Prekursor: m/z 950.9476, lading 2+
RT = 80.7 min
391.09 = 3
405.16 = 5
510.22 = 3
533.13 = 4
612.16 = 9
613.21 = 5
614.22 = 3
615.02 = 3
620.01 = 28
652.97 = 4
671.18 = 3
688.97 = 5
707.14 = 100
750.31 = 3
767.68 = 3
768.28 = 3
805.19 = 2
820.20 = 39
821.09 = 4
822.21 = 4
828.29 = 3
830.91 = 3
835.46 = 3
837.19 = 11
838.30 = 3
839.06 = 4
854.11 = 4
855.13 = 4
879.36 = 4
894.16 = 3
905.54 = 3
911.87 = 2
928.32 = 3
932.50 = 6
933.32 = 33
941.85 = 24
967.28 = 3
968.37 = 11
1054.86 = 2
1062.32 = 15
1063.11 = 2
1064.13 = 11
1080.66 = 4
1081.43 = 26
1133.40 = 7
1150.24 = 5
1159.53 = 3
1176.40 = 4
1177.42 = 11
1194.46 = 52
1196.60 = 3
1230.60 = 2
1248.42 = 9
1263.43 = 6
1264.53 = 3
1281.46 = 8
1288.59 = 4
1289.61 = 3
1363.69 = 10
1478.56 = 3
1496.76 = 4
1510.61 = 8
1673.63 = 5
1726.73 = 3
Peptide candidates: {"INYFDDAELISSQTER": 0.99}
Mods: none; Molecular formula: C82H125N21O31; Mass error: -2.3 ppm; Bonds covered: 13 of 15; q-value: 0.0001; Neutral mass: 1899.881 Da; Stretches of unproven order: I1-N2, T14-E15
Labelled peaks: 391.09 -> b3, 405.16 -> y3, 510.22 -> a4, 533.13 -> y4, 620.01 -> y5, 652.97 -> b5, 707.14 -> y6, 750.31 -> b6-H2O, 768.28 -> b6, 820.20 -> y7, 837.19 -> y14++, 839.06 -> b7, 933.32 -> y8, 941.85 -> precursor-H2O++, 968.37 -> b8, 1062.32 -> y9, 1064.13 -> b9-NH3, 1081.43 -> b9, 1133.40 -> y10, 1176.40 -> b10-H2O, 1177.42 -> b10-NH3, 1194.46 -> b10, 1230.60 -> y11-H2O, 1248.42 -> y11, 1263.43 -> b11-H2O, 1281.46 -> b11, 1363.69 -> y12, 1478.56 -> b13-H2O, 1510.61 -> y13, 1673.63 -> y14, 1726.73 -> b15

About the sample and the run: enzyme=trypsin. These are CID spectra acquired on Orbitrap Fusion Lumos. Low-resolution MS/MS; allow 0.5 m/z on fragment masses.